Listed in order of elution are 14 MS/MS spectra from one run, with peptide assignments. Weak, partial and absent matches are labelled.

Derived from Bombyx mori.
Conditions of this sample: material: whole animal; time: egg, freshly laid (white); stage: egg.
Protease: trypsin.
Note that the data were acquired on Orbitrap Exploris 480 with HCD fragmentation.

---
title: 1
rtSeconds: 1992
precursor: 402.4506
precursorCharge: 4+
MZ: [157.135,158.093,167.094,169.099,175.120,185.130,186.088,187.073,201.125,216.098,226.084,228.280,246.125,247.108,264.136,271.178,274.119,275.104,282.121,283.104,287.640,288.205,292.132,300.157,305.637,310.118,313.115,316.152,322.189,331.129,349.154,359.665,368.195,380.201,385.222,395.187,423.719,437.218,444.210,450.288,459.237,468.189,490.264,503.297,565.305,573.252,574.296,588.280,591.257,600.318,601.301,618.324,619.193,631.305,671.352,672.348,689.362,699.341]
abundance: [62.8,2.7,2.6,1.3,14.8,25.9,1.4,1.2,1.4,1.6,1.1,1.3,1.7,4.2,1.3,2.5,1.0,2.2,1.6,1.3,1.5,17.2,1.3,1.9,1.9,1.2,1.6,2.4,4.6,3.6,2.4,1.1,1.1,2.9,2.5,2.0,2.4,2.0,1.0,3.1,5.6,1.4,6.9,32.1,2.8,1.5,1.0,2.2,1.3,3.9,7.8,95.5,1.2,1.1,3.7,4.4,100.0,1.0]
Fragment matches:
y3 +FRK	450.288
y5++ +H(+57.02)D	380.201
y6++ +S	423.719
y7++ +A	459.237
b2 +QY	292.132
b3 +G	349.154
b5 +QN	591.257
b2-H2O	274.119
b2-NH3	275.104
b5-H2O	573.252
a2	264.136
Peptide: QYGQNVASH(+57.02)DFRK - 0.35

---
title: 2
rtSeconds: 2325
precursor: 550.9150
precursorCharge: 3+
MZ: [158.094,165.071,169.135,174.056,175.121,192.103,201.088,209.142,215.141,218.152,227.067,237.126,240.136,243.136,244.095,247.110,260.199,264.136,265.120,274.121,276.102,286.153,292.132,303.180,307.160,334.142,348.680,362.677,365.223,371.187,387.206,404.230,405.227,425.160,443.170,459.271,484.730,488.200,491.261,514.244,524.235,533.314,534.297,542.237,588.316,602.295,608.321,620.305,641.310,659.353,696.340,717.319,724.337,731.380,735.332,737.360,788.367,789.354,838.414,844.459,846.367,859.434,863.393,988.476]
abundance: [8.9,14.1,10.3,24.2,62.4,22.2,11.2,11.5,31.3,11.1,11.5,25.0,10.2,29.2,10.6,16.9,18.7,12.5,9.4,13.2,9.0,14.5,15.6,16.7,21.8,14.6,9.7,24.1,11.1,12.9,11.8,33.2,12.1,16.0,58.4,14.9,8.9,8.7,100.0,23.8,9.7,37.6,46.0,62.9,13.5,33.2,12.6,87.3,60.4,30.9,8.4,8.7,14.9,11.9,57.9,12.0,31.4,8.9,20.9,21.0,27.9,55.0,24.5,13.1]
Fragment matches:
y1 +R	175.121
y2 +Q	303.180
y3 +T	404.230
y4 +S	491.261
y5 +E	620.305
y6 +D	735.332
y7 +Q	863.393
b3 +SW(+31.99)H	443.170
b4 +V	542.237
b5 +V	641.310
y1-NH3	158.094
y2-NH3	286.153
y3-NH3	387.206
y4-H2O++	237.126
y5-H2O	602.295
y6-H2O	717.319
y7-NH3	846.367
b3-H2O	425.160
b4-H2O	524.235
a4	514.244
int(QD)	244.095
int(M(+15.99)Q)	276.102
Peptide: SW(+31.99)HVVM(+15.99)QDESTQR - 0.85
PTMs: dioxidation on W2 and oxidation on M6
Elemental formula: C67H103N21O26S
Bond coverage: 10 of 12
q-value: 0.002
Order not shown by the fragments: S1-H3

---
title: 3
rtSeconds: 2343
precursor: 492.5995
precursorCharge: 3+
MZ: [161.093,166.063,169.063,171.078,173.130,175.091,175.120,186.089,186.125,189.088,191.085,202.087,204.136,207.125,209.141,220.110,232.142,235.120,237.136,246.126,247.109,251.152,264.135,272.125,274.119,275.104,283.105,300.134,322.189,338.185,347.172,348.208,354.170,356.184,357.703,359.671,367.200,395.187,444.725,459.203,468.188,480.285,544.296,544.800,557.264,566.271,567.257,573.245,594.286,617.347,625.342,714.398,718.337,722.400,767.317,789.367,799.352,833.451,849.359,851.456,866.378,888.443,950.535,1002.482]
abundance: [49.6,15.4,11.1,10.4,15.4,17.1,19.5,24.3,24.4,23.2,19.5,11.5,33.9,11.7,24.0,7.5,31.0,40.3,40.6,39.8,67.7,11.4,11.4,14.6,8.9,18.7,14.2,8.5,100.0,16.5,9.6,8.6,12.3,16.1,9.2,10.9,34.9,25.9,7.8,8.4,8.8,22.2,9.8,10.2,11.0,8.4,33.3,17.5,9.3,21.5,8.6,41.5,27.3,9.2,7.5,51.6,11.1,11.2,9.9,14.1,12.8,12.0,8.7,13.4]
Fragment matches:
y2 +GK	204.136
y3 +Y	367.200
y4 +L	480.285
y5 +H	617.347
y6 +P	714.398
y6++	357.703
y7 +H	851.456
y8 +V	950.535
y9++ +H	544.296
b2 +TS	189.088
y2-H2O	186.125
b2-H2O	171.078
b3-H2O	272.125
a2	161.093
int(TVH)	338.185
int(PHL)	348.208
y9++ iso1	544.800
Peptide: TSTVHVHPHLYGK - 0.99
PTMs: none
Elemental formula: C67H102N20O18
Bond coverage: 9 of 12
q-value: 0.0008
Termini: one end was not made by the enzyme
Order not shown by the fragments: T1-S2, T3-V4, G12-K13

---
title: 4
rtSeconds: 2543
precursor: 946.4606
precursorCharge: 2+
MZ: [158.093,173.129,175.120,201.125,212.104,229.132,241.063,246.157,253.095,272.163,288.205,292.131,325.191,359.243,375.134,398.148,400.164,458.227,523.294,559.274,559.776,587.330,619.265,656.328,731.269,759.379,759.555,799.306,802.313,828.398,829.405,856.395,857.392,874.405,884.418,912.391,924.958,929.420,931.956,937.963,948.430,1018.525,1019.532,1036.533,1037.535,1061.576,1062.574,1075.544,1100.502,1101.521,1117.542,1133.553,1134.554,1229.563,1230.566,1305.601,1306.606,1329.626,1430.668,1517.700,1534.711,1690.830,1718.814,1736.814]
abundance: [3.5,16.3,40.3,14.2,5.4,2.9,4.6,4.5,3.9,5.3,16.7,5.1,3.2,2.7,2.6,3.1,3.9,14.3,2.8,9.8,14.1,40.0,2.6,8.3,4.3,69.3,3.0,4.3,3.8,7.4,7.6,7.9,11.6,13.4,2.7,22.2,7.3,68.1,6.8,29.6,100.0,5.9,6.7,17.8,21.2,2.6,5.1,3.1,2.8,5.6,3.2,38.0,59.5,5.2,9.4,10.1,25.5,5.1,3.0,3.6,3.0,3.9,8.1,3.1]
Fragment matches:
y1 +R	175.120
y2 +A	246.157
y3 +I	359.243
y5 +NN	587.330
y7 +GD	759.379
y8 +N(+0.98)	874.405
y10 +SR	1117.542
y10++	559.274
b2 +SI	201.125
b3 +A	272.163
b10	1018.525
b11 +N(+0.98)	1133.553
b13 +GD	1305.601
y1-NH3	158.093
y2-NH3	229.132
y8-H2O	856.395
y11-NH3	1229.563
a2	173.129
b10 iso1	1019.532
Peptide: SIASSTVESRN(+0.98)GDNNIAR - 0.99
PTMs: deamidation on N11
Elemental formula: C74H126N26O32
Bond coverage: 9 of 17
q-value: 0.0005
Order not shown by the fragments: S1-I2, S4-E8, S9-R10, G12-D13

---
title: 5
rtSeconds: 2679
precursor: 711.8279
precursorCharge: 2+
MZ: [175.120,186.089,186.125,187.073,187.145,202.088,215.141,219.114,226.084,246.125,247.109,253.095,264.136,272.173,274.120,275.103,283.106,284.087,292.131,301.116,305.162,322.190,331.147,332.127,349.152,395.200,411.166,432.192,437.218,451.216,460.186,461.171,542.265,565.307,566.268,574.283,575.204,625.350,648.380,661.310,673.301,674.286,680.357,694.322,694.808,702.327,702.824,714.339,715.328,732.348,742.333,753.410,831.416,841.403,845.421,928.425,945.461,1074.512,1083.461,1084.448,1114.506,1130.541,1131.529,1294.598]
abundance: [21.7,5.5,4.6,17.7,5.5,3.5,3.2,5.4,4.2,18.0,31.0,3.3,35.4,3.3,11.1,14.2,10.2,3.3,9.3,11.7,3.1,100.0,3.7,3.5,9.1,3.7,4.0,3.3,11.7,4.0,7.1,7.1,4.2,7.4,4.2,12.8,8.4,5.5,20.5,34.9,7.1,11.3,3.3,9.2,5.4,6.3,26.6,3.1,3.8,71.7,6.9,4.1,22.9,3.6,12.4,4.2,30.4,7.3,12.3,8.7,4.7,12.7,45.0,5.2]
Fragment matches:
y1 +R	175.120
y2 +F	322.190
y3 +D	437.218
y4 +H	574.283
y5 +S	661.310
y6 +A	732.348
y7 +V	831.416
y8 +N	945.461
y9 +Q(+0.98)	1074.512
y10 +G	1131.529
y10++	566.268
y11 +Y	1294.598
b2 +QY	292.131
b3 +G	349.152
y2-NH3	305.162
y6-H2O	714.339
y6-NH3	715.328
y10-NH3	1114.506
b2-H2O	274.120
b2-NH3	275.103
b3-H2O	331.147
b3-NH3	332.127
b4-H2O	460.186
b4-NH3	461.171
b6-H2O	673.301
b6-NH3	674.286
b10-H2O	1083.461
b10-NH3	1084.448
a2	264.136
p-H2O++	702.824
int(GQ(+0.98))	187.073
int(HD)	253.095
int(GQ(+0.98)N)	301.116
int(ASHD)	411.166
Peptide: QYGQ(+0.98)NVASHDFR - 0.99
PTMs: deamidation on Q4
Elemental formula: C61H87N19O21
Bond coverage: 11 of 11
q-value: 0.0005
Order not shown by the fragments: none

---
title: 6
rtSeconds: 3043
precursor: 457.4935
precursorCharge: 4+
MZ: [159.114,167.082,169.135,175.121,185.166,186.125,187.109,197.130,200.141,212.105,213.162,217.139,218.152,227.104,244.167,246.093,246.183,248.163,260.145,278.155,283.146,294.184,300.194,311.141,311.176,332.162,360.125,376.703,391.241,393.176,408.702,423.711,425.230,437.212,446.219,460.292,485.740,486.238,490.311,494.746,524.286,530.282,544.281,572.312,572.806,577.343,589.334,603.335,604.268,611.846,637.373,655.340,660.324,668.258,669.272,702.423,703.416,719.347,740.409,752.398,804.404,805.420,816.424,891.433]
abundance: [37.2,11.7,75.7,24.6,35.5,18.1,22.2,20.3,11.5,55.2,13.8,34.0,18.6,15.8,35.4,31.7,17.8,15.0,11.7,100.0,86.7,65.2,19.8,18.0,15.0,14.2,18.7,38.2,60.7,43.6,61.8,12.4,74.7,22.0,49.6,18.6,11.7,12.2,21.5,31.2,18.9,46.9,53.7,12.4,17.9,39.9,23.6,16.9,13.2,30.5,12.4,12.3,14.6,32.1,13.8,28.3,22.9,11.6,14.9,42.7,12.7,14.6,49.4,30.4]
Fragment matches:
y2 +MK	278.155
y3 +I	391.241
y4 +V	490.311
y5 +S	577.343
y6 +Y	740.409
b2 +MN	246.093
b4 +VK(+57.02)	530.282
b6 +HH	804.404
b7 +S	891.433
b7++	446.219
b8++ +P	494.746
b9++ +V	544.281
y2-H2O	260.145
b7-H2O++	437.212
b8-H2O++	485.740
b8-NH3++	486.238
b11-H2O++	660.324
int(SVI)	300.194
Peptide: MNVK(+57.02)HHSPVYSVIMK - 0.30; else MNVKH(+57.02)HSPVYSVIMK - 0.20; else MNVKHH(+57.02)SPVYSVIMK - 0.20
Localization is not certain.

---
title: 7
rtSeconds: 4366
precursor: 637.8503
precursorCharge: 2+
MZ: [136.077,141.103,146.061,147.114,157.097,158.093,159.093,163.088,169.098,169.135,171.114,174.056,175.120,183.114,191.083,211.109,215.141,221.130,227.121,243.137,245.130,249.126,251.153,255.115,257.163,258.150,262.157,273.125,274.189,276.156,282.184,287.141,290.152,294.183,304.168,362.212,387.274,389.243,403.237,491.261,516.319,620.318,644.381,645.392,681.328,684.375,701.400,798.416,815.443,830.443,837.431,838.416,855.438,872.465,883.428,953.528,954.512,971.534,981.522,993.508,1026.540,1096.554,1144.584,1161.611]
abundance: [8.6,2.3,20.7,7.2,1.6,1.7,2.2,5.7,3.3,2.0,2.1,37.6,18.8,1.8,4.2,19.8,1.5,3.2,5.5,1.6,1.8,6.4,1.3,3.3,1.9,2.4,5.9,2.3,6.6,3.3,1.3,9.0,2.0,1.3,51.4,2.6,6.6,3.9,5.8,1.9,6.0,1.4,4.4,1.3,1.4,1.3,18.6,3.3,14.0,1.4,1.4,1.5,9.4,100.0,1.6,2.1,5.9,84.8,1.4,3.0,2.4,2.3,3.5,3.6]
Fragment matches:
y1 +R	175.120
y2 +V	274.189
y3 +I	387.274
y4 +E	516.319
y5 +Q	644.381
y6 +G	701.400
y7 +N	815.443
y8 +G	872.465
y9 +V	971.534
y10 +W(+3.99)	1161.611
b2 +LW(+3.99)	304.168
b3 +V	403.237
y1-NH3	158.093
y2-NH3	257.163
y6-NH3	684.375
y7-NH3	798.416
y8-NH3	855.438
y9-H2O	953.528
y9-NH3	954.512
y10-NH3	1144.584
int(VG)	157.097
int(EI-CO)	215.141
int(EI)	243.137
int(W(+3.99)V-CO)	262.157
int(W(+3.99)V)	290.152
imm(W)	159.093
Peptide: LW(+3.99)VGNGQEIVR - 0.90
PTMs: oxidation to kynurenine on W2
Elemental formula: C56H91N17O17
Bond coverage: 10 of 10
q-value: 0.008
Order not shown by the fragments: none

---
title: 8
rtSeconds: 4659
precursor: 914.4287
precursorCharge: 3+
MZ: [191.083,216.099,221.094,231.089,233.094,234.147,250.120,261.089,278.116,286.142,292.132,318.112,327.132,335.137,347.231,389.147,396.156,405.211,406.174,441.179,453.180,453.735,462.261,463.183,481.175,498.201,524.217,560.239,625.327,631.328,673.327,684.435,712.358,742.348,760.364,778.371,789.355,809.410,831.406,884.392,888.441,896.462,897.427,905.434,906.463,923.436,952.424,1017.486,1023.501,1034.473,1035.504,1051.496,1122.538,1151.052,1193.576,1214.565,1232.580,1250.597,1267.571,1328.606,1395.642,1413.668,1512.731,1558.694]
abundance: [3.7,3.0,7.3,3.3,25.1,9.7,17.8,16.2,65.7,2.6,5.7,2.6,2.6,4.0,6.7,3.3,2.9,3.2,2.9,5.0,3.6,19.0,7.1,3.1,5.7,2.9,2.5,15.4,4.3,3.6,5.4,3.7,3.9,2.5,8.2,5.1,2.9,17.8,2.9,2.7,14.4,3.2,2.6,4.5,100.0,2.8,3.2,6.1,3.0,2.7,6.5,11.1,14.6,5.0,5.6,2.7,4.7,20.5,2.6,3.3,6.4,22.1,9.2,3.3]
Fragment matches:
y2 +SK	234.147
y3 +L	347.231
y4 +D	462.261
y5 +Y	625.327
y6 +S	712.358
y7 +P	809.410
y7++	405.211
y8 +P	906.463
y8++	453.735
y9 +E	1035.504
y10 +S	1122.538
y11 +A	1193.576
y12 +G	1250.597
y13 +Y	1413.668
y14 +V	1512.731
y21++	1151.052
y22++ +Y	1232.580
b2 +YN	278.116
b3 +Y	441.179
b4 +G	498.201
b11	1328.606
y9-H2O	1017.486
y13-H2O	1395.642
b2-NH3	261.089
b4-NH3	481.175
a2	250.120
int(TN)	216.099
int(YG)	221.094
int(YGA)	292.132
int(NYG)	335.137
int(NYGA)	406.174
int(PSYD)	463.183
int(PPSYD)	560.239
int(PPSYDL)	673.327
Peptide: YNYGAETNMK(+57.02)VYGASEPPSYDLSK - 0.30

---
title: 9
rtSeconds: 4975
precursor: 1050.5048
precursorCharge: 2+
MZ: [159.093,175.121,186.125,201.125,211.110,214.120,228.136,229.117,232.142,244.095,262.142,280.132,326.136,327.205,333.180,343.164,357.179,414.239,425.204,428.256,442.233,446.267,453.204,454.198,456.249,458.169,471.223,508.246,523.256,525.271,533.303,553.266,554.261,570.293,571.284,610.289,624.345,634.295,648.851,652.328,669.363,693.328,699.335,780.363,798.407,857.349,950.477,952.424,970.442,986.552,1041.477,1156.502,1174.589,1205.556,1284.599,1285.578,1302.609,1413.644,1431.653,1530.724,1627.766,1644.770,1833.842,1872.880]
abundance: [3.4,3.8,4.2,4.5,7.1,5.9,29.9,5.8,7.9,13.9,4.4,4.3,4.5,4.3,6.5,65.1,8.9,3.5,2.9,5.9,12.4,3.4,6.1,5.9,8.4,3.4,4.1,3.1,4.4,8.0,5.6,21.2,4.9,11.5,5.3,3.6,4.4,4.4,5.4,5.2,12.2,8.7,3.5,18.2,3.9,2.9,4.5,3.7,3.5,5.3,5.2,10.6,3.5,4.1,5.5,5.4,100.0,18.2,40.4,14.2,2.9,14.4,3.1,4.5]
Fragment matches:
y2 +DK	262.142
y3 +A	333.180
y4 +L	446.267
y5 +S	533.303
y6 +C(+57.02)	693.328
y7 +S	780.363
y9 +GL	950.477
y12 +D(-18.01)GT	1205.556
y13 +P	1302.609
y14 +E	1431.653
y15 +V	1530.724
y16 +N	1644.770
y18 +DL	1872.880
b2 +VQ	228.136
b3 +D	343.164
b4 +L	456.249
b5 +N	570.293
b6 +V	669.363
b7 +E	798.407
y4-H2O	428.256
y13-H2O	1284.599
y13-NH3	1285.578
y14-H2O	1413.644
b2-NH3	211.110
b3-NH3	326.136
b5-NH3	553.266
int(NV-CO)	186.125
int(LS)	201.125
int(NV)	214.120
int(QD)	244.095
int(LNV)	327.205
int(QDL)	357.179
int(DLNV)	442.233
int(QDLN)	471.223
int(PD(-18.01)GTGL)	523.256
Peptide: VQDLNVEPD(-18.01)GTGLSC(+57.02)SLADK - 0.50; else VQDLNVEPDGT(-18.01)GLSC(+57.02)SLADK - 0.35
Localization is not certain.

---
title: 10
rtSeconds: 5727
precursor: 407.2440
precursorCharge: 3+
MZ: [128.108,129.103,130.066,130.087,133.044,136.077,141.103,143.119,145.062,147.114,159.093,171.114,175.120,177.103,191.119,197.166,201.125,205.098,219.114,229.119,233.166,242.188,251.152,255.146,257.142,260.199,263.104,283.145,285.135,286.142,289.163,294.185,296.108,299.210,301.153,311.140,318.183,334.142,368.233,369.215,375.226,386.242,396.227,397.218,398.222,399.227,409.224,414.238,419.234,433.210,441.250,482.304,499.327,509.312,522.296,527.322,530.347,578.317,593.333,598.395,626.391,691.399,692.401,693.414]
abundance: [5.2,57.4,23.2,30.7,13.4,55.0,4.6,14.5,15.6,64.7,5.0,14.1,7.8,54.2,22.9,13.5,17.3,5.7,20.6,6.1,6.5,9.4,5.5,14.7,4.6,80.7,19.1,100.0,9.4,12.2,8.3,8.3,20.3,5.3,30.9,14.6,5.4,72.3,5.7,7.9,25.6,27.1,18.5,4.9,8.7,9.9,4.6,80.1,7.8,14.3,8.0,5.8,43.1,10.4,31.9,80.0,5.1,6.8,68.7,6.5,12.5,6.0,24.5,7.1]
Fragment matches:
y1 +K	147.114
y2 +I	260.199
y3 +D	375.226
y4 +F	522.296
y5 +A	593.333
y6 +V	692.401
b3 +KGD	301.153
b4 +L	414.238
b5 +L	527.322
b6 +V	626.391
y1-H2O	129.103
y1-NH3	130.087
y2-H2O	242.188
b3-H2O	283.145
b4-H2O	396.227
b5-H2O	509.312
a4	386.242
a5	499.327
a6	598.395
int(VA-CO)	143.119
int(VA)	171.114
int(AF-CO)	191.119
int(DL-CO)	201.125
int(AF)	219.114
int(DL)	229.119
int(FD)	263.104
int(GDL)	286.142
int(VAF)	318.183
int(AFD)	334.142
int(GDLL)	399.227
int(VAFD)	433.210
Peptide: KGDLLVAFDIK via the M+1 peak - 0.99
PTMs: none
Elemental formula: C57H95N13O16
Bond coverage: 8 of 10
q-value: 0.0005
Order not shown by the fragments: K1-D3

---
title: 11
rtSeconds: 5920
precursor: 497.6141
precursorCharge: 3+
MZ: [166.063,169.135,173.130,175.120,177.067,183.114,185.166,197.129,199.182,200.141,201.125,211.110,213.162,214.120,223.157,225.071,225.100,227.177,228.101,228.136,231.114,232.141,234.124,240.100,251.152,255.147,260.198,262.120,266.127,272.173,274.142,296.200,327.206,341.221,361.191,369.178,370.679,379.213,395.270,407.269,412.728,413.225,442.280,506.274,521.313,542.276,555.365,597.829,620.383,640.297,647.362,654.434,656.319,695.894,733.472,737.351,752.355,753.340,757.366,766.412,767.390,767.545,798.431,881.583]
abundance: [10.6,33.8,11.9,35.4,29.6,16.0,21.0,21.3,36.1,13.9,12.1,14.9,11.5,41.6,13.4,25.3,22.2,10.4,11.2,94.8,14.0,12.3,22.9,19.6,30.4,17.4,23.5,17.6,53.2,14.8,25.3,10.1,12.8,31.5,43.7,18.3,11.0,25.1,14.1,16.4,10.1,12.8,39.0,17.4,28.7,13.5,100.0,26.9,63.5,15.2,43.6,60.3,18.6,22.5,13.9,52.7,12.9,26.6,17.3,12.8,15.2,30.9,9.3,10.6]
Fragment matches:
y2 +IK	260.198
y3 +F	407.269
y4 +N	521.313
y5 +V	620.383
y6 +L	733.472
b3 +GAH	266.127
b4 +I	379.213
b5 +Y	542.276
b6 +N	656.319
b7 +T	757.366
b7-NH3++	370.679
Peptide: GAHIYNTLVNFIK via the M+1 peak - 0.99
PTMs: none
Elemental formula: C70H108N18O18
Bond coverage: 9 of 12
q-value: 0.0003
Order not shown by the fragments: G1-H3, I12-K13

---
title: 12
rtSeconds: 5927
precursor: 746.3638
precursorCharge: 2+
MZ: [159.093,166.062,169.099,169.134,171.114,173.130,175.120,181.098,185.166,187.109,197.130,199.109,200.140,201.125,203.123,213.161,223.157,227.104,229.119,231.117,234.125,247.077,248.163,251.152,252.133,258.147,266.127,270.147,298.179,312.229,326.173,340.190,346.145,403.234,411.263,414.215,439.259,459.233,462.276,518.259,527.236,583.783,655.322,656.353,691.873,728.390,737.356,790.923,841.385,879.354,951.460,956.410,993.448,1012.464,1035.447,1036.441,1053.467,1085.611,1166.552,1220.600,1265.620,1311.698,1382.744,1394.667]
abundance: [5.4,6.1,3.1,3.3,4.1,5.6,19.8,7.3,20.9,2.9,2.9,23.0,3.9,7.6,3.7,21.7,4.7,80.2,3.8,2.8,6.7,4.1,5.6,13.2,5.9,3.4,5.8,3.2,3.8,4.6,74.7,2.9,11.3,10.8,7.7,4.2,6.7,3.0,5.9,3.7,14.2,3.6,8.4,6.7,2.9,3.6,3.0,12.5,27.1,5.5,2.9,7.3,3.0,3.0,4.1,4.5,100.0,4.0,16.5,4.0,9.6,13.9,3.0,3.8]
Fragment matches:
y1 +R	175.120
y3 +LD	403.234
y4 +D	518.259
y5 +H	655.322
y7 +GE	841.385
y8 +D	956.410
y9 +P	1053.467
y9++	527.236
y10 +L	1166.552
y10++	583.783
y11 +V	1265.620
y12 +E	1394.667
b2 +PE	227.104
b3 +V	326.173
b4 +L	439.259
y9-H2O	1035.447
y9-NH3	1036.441
a2	199.109
a3	298.179
a4	411.263
p-H2O++	737.356
int(VL-CO)	185.166
int(EV-CO)	201.125
int(VL)	213.161
int(EV)	229.119
Peptide: PEVLPDGEHDLDR - 0.99
PTMs: none
Elemental formula: C63H98N18O24
Bond coverage: 10 of 12
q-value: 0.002
Termini: one end was not made by the enzyme
Order not shown by the fragments: G7-E8, L11-D12

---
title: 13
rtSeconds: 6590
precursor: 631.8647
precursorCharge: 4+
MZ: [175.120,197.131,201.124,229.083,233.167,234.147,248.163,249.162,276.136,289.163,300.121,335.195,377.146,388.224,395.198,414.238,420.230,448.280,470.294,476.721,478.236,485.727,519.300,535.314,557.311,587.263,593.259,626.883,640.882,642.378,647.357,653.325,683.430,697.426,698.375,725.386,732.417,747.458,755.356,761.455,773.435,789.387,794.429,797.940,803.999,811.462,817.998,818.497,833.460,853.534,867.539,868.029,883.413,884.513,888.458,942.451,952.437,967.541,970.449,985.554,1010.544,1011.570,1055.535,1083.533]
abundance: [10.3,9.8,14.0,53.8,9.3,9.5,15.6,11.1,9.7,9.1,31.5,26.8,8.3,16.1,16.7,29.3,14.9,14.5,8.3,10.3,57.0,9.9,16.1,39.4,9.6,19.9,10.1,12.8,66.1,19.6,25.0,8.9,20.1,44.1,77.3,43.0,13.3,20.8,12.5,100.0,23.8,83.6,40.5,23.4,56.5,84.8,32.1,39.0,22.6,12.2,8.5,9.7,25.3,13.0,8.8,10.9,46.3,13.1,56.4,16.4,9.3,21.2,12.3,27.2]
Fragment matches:
y2 +SK	234.147
y4 +PM(+15.99)	478.236
y5 +D	593.259
y7 +PV	789.387
y7++	395.198
y8 +V	888.458
b5	557.311
b8++ +IIR	470.294
b11++ +PPF	640.882
b12++ +I	697.426
b13++ +Q	761.455
b14++ +I	817.998
b15++ +V	867.539
y4-CH4SO	414.238
y7-CH4SO	725.386
b14++ iso1	818.497
Peptide: RETGLIIRPPFIQIVPVDPM(+15.99)SK via the M+2 peak - 0.80; else RETGLIIRPPFIQIVPVDP(+15.99)MSK via the M+2 peak - 0.05
Localization is not certain.

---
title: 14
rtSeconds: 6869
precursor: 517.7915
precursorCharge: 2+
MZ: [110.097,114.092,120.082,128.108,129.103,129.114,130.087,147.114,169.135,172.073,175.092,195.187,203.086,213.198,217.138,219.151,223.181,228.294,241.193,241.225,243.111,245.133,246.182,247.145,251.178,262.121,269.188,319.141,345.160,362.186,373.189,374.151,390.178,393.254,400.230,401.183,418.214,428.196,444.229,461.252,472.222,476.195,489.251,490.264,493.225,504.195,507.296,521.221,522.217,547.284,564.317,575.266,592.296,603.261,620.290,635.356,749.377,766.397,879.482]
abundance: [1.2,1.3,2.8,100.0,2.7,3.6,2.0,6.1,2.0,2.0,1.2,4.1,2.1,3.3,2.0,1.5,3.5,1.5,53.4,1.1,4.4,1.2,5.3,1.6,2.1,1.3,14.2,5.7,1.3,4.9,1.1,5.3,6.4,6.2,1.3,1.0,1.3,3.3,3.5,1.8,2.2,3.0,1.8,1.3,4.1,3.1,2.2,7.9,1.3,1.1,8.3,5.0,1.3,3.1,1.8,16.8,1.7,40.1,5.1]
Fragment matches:
y1 +K	147.114
y2 +V	246.182
y3 +F	393.254
y4 +N	507.296
y5 +G	564.317
y6 +A	635.356
y7 +M	766.397
y8 +I	879.482
b2 +(+42.01)-LI	269.188
b3 +M	400.230
y1-H2O	129.103
y1-NH3	130.087
y4-NH3	490.264
y7-NH3	749.377
b2-H2O	251.178
a1	128.108
a2	241.193
int(GN)	172.073
int(MA-CO)	175.092
int(MA)	203.086
int(IM-CO)	217.138
int(FV-CO)	219.151
int(AGN)	243.111
int(IM)	245.133
int(FV)	247.145
int(NF)	262.121
int(GNF)	319.141
int(MAGN)	374.151
int(AGNF)	390.178
int(GNFV)	418.214
imm(F)	120.082
Peptide: (+42.01)-LIMAGNFVK - 0.85
PTMs: acetylation on the N-terminus
Elemental formula: C48H79N11O12S
Bond coverage: 8 of 8
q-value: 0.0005
Order not shown by the fragments: none